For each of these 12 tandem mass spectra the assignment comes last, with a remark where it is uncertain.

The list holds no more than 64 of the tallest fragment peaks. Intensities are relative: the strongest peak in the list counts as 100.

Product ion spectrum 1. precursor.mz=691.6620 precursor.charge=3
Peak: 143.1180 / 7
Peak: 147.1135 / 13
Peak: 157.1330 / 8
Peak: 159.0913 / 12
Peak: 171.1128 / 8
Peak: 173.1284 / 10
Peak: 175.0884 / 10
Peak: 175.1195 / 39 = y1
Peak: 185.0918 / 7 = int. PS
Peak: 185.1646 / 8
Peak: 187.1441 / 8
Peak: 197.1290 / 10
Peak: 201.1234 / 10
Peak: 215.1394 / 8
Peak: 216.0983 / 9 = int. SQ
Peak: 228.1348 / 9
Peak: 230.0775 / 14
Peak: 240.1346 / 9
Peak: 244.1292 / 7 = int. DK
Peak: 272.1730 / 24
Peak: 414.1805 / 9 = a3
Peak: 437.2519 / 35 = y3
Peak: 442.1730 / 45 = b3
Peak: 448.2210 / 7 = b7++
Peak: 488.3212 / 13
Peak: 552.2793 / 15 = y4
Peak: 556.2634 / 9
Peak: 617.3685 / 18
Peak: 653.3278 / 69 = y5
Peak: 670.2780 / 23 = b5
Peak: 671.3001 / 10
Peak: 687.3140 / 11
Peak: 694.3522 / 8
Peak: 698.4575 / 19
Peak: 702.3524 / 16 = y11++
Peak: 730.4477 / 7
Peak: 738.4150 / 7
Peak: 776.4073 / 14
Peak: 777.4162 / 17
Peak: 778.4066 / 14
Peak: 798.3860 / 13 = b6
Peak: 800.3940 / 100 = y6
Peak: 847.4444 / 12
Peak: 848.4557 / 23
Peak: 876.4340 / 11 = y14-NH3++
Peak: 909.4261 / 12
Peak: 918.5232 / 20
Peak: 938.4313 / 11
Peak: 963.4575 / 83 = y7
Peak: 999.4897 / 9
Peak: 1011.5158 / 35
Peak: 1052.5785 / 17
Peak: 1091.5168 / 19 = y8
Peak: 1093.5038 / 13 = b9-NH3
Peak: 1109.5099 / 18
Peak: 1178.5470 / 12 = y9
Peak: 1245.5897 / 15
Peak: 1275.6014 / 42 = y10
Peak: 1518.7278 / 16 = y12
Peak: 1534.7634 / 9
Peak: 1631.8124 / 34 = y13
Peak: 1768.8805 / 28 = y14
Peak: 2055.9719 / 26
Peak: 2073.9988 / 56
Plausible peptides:
1. [Formyl]-EFHLDKPSQYFTDYVR: 90%
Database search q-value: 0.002
Stretches of unproven order: E1-F2, Y14-V15

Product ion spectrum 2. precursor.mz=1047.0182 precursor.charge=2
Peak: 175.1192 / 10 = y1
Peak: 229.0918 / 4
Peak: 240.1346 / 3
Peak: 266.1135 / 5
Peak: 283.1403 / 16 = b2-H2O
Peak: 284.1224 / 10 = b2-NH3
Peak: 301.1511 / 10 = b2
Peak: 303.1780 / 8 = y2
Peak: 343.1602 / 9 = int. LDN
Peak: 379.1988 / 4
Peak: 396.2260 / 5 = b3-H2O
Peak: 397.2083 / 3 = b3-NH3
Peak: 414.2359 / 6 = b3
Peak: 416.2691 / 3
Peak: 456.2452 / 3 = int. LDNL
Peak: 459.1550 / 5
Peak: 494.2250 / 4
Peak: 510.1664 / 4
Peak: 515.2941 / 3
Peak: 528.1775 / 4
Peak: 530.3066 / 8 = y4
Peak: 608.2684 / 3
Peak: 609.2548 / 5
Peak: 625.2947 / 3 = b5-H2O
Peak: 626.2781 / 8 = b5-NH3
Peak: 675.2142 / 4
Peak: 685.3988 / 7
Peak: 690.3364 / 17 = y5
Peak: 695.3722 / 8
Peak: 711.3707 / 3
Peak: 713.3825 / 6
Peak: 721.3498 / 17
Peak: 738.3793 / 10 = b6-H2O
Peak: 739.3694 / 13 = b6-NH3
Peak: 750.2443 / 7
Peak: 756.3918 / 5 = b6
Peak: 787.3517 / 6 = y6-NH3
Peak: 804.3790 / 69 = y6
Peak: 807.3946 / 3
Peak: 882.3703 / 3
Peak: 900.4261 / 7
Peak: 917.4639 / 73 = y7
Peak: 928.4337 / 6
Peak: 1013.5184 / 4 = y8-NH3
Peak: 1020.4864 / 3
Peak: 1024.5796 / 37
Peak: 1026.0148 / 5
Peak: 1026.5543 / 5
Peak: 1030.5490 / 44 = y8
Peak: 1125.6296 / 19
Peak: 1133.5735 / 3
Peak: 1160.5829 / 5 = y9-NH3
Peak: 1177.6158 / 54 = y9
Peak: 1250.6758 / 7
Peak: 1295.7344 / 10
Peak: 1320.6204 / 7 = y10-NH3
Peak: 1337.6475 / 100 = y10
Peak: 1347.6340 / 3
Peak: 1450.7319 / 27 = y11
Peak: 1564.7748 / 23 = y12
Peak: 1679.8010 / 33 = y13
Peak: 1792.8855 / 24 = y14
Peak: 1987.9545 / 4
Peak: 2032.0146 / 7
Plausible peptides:
1. EK[Carbamyl]LDNLC[Carbamidomethyl]FIINC[Carbamidomethyl]NLQR: 90%
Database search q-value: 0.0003
Stretches of unproven order: E1-K2, N13-L14

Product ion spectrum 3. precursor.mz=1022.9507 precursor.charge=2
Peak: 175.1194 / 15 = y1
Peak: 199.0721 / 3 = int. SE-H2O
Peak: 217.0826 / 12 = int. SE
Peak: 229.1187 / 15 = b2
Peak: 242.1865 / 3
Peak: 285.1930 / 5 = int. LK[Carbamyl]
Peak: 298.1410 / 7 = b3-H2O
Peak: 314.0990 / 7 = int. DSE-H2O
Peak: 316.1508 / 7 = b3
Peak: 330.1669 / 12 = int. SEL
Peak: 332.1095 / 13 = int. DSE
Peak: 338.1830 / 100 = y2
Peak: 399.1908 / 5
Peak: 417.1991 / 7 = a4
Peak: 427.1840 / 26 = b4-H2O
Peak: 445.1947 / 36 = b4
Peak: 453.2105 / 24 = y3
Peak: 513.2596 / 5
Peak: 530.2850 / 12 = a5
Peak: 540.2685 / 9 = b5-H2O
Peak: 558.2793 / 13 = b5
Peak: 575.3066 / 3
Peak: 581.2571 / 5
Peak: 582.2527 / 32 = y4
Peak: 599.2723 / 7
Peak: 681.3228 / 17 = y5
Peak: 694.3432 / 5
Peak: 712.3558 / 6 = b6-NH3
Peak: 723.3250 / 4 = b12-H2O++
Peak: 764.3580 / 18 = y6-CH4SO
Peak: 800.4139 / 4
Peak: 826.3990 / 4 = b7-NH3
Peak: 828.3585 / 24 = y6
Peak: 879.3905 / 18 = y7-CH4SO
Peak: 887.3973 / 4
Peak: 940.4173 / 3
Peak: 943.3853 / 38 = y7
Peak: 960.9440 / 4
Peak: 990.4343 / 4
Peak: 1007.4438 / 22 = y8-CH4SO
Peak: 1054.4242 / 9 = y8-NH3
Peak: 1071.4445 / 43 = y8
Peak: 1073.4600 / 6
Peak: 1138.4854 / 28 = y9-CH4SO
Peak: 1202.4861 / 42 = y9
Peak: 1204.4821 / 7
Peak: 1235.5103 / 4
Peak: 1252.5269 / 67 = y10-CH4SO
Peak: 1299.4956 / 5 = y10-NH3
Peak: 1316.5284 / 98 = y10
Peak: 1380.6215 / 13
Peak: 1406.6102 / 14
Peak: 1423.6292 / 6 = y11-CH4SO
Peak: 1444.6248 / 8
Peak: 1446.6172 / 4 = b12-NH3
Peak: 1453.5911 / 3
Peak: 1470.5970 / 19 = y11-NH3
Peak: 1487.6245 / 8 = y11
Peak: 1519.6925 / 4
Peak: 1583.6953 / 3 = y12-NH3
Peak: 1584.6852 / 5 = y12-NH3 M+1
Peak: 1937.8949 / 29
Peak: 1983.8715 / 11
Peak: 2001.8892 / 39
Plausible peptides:
1. LDSELK[Carbamyl]NMQDM[Oxidation]VEDYR: 90%
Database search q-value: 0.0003
Stretches of unproven order: L1-D2

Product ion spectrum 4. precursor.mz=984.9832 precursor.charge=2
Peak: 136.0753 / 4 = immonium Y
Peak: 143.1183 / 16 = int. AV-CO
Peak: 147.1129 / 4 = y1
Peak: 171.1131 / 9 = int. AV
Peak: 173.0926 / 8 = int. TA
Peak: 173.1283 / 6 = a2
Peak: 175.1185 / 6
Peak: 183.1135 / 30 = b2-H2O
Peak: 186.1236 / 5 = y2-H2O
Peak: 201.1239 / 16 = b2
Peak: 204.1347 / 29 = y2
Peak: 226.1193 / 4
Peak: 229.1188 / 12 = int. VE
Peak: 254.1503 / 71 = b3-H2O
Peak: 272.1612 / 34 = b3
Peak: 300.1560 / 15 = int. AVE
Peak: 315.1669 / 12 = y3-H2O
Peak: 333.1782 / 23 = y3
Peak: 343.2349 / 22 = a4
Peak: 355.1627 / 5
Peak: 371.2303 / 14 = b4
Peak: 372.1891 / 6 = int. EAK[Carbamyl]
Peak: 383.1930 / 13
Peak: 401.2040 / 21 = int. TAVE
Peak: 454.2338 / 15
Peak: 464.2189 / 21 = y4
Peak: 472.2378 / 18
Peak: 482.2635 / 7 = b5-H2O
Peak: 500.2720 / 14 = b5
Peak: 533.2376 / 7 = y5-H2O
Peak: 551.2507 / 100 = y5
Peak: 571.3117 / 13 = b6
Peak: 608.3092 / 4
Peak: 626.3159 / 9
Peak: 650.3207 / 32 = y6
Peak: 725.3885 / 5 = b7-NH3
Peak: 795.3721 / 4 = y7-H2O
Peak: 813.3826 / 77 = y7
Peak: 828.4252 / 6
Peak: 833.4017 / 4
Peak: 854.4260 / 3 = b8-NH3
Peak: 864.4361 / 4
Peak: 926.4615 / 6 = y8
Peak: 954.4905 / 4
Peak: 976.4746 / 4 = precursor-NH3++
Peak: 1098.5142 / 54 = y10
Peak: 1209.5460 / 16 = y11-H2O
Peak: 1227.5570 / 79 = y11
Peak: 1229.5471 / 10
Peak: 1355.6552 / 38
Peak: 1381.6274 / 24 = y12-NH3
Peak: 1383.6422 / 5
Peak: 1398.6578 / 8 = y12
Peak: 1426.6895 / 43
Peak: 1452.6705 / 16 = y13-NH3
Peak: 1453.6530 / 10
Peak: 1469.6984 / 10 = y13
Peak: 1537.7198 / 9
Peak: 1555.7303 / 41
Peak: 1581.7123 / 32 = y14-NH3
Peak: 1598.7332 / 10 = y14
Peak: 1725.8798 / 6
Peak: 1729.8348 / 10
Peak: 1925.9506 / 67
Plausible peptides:
1. VTAVEAK[Carbamyl]EDGIYVSMEGK: 90%
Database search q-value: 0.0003
Stretches of unproven order: V1-T2, D9-G10

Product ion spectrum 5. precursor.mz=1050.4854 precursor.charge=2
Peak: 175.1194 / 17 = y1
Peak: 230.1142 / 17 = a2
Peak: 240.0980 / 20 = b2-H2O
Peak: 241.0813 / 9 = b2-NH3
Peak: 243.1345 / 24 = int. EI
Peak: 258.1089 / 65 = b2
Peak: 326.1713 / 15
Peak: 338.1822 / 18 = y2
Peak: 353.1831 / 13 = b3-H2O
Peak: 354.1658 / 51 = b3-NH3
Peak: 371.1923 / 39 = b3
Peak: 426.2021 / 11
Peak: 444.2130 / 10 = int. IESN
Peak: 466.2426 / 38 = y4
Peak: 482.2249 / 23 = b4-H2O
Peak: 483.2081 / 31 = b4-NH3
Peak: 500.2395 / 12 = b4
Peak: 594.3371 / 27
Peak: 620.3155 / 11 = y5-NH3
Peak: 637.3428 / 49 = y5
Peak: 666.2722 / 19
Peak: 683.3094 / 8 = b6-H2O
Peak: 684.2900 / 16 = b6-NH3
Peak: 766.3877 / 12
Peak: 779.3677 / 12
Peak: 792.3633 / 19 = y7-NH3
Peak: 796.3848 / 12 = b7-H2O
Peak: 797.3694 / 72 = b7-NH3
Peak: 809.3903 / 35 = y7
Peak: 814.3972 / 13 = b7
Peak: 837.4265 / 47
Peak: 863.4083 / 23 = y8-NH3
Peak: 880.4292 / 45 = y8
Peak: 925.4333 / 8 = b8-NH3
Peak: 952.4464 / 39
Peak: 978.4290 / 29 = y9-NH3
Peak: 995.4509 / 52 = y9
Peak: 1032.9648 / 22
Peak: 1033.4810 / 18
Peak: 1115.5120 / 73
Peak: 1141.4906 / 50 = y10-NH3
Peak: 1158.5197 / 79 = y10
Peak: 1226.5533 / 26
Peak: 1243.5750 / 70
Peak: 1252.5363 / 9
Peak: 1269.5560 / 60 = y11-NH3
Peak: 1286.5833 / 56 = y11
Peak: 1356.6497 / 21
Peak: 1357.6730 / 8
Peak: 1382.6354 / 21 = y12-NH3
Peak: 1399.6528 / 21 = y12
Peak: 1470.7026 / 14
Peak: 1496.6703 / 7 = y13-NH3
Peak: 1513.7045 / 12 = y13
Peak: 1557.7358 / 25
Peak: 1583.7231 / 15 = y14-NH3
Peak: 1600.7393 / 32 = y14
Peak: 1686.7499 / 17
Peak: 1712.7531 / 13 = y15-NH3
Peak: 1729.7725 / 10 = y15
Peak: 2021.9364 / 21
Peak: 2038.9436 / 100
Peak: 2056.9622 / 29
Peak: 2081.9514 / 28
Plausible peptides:
1. QEIESNLQYDAGDK[Carbamyl]GAYR: 90%
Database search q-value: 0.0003
Stretches of unproven order: Q1-E2, G12-D13, G15-A16

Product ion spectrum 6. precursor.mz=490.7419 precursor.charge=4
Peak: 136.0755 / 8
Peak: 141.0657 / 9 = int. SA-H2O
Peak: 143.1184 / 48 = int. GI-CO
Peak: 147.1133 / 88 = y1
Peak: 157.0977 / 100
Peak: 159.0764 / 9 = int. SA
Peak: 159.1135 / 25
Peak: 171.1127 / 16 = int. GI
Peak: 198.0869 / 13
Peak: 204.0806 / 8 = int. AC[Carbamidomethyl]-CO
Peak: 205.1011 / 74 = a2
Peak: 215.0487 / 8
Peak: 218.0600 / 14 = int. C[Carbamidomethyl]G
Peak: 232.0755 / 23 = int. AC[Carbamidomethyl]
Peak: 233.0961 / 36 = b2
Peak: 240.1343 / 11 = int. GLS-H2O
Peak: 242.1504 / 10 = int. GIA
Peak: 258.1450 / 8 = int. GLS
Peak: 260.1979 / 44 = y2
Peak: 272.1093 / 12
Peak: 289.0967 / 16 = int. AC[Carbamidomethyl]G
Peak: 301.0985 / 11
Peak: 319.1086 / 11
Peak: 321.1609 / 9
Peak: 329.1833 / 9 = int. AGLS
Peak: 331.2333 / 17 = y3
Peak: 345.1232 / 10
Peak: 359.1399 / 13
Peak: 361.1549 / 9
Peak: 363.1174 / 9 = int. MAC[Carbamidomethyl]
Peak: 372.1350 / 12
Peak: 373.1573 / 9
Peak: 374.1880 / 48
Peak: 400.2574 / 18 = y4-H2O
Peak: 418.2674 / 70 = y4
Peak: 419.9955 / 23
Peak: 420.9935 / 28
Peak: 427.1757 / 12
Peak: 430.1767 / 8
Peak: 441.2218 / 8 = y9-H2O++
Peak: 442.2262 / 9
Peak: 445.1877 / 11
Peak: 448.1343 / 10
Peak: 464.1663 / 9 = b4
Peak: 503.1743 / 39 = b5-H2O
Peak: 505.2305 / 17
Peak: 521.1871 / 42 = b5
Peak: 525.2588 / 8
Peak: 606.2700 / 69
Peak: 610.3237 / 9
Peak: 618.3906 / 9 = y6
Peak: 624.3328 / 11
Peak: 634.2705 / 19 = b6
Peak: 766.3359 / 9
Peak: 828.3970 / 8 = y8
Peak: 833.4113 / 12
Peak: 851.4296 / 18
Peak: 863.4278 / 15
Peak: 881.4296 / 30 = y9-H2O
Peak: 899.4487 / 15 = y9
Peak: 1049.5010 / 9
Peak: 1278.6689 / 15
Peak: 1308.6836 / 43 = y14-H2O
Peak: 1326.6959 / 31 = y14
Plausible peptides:
1. TMAC[Carbamidomethyl]GIAGLSVAADSLSAIK + an aluminium ion in place of three protons (+23.958 Da) (site open): 90%

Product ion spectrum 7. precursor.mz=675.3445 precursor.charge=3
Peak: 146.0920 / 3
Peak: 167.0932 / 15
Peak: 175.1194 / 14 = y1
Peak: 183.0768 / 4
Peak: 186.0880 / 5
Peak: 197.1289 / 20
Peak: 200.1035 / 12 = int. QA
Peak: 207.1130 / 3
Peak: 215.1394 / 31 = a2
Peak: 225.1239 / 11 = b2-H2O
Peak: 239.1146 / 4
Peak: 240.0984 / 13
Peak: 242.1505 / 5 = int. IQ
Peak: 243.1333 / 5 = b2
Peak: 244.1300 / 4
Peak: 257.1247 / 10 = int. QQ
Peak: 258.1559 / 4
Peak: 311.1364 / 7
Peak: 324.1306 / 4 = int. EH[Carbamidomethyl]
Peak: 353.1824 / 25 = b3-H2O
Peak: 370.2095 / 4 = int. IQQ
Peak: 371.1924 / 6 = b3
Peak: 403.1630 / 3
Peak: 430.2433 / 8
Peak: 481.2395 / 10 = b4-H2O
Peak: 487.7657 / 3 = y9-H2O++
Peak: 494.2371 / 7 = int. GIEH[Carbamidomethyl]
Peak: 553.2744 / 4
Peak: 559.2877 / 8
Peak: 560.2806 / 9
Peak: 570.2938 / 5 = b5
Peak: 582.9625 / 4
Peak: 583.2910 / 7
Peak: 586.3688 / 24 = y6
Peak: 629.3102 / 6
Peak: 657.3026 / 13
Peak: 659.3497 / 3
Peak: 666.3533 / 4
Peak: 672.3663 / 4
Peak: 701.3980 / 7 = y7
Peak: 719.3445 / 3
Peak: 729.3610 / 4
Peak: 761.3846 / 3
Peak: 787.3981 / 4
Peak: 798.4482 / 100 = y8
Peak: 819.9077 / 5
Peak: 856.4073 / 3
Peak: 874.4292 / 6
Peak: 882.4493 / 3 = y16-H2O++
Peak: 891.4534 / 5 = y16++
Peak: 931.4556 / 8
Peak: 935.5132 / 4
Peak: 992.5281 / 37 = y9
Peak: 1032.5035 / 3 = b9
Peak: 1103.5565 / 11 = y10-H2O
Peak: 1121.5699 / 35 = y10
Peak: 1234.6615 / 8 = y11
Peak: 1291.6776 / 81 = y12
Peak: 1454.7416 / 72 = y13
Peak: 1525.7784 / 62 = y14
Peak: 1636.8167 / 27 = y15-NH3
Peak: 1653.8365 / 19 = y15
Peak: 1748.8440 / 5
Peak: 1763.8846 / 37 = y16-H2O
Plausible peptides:
1. EIQQAYGIEH[Carbamidomethyl]PDAGVALR: 65%
2. EIQQAYGIE[Carbamidomethyl]HPDAGVALR: 5%
3. anything else: 30%

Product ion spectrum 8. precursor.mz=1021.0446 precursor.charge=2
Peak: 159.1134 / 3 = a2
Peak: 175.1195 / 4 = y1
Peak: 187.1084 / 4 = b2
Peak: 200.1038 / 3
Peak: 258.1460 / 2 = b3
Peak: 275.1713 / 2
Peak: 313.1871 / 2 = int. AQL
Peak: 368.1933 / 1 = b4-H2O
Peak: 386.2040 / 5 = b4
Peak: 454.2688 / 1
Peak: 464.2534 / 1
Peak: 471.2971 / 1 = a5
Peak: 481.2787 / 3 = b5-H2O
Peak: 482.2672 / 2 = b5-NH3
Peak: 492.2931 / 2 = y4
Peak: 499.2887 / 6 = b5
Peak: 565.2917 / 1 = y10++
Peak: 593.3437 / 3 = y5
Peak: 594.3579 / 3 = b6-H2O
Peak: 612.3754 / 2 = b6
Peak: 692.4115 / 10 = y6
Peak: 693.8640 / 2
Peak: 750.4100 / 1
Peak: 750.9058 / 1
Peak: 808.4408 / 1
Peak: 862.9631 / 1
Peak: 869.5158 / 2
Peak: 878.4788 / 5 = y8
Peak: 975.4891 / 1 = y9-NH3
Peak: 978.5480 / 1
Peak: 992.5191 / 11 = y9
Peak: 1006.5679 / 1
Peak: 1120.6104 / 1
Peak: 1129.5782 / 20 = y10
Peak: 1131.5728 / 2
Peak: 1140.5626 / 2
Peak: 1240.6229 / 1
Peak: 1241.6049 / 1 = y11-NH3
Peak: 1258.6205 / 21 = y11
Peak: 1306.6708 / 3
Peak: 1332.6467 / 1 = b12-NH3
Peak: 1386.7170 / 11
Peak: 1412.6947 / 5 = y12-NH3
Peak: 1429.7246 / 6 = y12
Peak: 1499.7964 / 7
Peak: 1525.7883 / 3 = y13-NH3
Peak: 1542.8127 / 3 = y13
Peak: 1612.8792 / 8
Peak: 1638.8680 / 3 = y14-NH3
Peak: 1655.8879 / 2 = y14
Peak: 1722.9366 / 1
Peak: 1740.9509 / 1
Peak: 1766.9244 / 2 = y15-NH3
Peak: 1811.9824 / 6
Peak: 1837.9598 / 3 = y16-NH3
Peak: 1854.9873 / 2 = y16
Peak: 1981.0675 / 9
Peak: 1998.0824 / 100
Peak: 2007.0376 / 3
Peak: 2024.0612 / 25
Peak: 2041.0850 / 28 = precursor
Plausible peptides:
1. SVAQLLK[Carbamyl]EHNADVTGFIR: 90%
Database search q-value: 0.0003
Stretches of unproven order: S1-V2, A11-D12, G15-I17

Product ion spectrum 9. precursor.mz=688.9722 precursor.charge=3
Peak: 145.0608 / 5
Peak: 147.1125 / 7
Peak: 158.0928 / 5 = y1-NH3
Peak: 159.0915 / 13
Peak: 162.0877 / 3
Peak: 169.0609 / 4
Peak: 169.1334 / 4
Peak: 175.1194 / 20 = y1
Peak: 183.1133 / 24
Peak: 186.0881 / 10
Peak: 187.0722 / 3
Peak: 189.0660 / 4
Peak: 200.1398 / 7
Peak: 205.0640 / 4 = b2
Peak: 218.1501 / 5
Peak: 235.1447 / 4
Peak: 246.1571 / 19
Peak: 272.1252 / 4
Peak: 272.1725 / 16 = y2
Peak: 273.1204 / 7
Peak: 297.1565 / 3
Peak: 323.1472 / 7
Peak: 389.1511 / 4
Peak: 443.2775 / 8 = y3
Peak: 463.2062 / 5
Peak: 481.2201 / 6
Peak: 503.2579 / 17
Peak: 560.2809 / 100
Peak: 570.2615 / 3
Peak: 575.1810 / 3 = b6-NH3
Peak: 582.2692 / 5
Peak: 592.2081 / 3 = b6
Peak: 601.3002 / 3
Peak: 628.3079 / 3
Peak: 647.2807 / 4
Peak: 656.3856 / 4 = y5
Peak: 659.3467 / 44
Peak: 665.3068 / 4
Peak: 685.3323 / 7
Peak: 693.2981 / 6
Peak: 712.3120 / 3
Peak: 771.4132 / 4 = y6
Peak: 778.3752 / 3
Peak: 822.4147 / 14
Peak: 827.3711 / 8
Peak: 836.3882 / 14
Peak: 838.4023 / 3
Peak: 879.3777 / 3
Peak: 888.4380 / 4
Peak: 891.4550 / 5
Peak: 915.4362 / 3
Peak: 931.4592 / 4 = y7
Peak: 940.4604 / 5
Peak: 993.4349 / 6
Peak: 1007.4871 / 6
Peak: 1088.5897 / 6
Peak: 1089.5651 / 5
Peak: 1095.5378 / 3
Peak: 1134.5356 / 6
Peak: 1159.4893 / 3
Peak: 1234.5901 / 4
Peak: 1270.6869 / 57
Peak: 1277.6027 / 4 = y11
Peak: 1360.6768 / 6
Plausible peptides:
1. GM[Oxidation]GESNPVTGSTC[Carbamidomethyl]DNVK[Carbamyl]PR: 40%
2. anything else: 60%

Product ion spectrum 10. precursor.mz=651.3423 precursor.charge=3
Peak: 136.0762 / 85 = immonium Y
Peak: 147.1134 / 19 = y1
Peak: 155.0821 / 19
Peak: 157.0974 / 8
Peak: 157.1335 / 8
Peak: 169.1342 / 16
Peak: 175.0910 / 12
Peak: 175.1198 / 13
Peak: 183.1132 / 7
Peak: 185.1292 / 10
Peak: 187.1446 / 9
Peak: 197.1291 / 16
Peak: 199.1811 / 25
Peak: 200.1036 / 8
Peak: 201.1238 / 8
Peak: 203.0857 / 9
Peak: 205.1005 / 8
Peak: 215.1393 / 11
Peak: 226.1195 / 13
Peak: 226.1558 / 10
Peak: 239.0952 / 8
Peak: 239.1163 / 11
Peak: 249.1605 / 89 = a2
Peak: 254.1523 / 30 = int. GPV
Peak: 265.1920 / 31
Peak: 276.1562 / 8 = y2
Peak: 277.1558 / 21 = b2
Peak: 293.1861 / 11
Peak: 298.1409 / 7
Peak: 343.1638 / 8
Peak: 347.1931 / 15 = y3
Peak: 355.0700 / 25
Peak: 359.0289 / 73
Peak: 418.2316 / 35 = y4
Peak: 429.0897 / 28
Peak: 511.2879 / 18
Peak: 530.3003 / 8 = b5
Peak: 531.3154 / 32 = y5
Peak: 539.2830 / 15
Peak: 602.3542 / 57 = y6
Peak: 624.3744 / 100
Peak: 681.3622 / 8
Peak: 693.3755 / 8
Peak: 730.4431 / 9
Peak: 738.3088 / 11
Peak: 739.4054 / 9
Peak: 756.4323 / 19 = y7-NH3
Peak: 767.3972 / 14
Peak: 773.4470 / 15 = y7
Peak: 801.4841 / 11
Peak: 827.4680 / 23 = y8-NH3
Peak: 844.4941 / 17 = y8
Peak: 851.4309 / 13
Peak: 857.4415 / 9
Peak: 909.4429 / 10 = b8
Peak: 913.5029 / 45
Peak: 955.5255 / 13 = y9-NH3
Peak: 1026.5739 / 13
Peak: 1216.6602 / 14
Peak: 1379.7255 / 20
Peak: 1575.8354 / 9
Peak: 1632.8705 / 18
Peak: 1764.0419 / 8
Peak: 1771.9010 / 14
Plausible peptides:
1. YIGPVYSEAQAK[Carbamyl]ALAAEK: 90%
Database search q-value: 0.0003
Stretches of unproven order: Y1-I2, G3-V5, Y6-E8, A9-Q10

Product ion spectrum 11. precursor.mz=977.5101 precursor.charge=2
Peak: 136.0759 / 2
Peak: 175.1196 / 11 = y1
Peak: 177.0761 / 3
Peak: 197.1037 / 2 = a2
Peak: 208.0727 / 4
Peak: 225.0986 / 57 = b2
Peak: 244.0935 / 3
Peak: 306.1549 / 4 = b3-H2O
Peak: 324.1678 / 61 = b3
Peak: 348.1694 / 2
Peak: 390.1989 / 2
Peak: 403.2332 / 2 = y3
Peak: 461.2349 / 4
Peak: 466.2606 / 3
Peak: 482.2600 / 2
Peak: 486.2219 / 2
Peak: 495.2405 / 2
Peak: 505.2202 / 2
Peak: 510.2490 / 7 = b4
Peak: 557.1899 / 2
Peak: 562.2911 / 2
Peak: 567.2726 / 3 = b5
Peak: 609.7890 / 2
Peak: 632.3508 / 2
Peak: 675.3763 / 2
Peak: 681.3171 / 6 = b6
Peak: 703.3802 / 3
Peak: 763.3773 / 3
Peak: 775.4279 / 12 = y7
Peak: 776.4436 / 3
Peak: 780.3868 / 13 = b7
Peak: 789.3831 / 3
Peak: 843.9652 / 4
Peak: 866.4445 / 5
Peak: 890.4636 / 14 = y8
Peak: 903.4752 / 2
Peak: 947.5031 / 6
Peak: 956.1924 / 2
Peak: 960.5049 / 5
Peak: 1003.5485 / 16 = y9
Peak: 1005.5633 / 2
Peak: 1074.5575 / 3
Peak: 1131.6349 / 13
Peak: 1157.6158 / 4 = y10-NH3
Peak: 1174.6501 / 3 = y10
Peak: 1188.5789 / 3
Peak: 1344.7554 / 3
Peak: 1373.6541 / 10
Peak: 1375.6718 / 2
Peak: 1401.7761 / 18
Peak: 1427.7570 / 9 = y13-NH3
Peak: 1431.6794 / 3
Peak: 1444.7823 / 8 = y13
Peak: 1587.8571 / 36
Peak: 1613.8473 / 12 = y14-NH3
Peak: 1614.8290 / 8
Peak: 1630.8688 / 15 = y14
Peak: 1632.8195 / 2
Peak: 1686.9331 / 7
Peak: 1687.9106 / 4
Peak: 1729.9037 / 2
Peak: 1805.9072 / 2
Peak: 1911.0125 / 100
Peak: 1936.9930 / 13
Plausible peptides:
1. SHVWGNVK[Carbamyl]LDTTGLIDR: 90%
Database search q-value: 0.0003
Stretches of unproven order: S1-H2, T11-L14, I15-D16

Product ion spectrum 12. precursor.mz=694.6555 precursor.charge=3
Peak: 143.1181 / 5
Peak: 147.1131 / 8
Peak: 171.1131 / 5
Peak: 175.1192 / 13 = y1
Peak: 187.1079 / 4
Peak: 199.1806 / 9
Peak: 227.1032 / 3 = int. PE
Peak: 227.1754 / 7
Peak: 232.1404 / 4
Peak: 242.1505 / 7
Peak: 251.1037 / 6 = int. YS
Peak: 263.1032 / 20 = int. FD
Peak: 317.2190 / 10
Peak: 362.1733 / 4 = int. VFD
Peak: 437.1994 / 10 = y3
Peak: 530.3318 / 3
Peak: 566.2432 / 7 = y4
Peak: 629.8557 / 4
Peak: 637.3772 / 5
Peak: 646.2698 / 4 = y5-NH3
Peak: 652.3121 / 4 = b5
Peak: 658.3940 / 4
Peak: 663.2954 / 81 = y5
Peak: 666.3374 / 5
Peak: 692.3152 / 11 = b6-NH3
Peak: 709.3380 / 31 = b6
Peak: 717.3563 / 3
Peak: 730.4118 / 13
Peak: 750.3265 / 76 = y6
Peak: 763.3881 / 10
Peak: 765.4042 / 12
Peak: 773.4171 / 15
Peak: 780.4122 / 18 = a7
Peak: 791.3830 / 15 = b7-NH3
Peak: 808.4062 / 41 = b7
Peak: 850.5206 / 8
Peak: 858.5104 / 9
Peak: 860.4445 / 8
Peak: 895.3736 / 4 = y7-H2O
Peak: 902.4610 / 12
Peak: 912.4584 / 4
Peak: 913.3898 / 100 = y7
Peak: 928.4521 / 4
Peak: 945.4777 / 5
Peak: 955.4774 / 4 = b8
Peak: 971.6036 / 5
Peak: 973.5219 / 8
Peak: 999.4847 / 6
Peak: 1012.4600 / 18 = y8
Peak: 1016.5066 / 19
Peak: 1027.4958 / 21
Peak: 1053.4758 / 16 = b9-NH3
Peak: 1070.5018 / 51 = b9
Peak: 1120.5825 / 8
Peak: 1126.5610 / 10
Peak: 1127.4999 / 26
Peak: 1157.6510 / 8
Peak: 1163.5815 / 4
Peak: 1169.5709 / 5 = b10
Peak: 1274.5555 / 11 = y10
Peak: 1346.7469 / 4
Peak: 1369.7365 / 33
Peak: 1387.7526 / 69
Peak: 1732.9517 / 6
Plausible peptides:
1. K[Carbamyl]THNQGVFDVYSPEMMR: 90%
Stretches of unproven order: K1-Q5

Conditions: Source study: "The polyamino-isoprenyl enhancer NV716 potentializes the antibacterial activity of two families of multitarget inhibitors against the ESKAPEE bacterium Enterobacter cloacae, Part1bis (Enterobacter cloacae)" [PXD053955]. Species sampled: Enterobacter cloacae. Cells treated overnight with probe plus NV716 were bead-lysed, clicked to desthiobiotin-PEG3-azide and enriched on streptavidin. Proteins ran briefly into a NuPAGE gel and were trypsin digested. LC-MS/MS ran on a Q Exactive Plus with HCD, label-free quantification. Proteins were subjected to digestion with trypsin. Instrument for these spectra: Q Exactive Plus. Processing: isotope clusters collapsed and converted to charge 1; other peaks left as measured.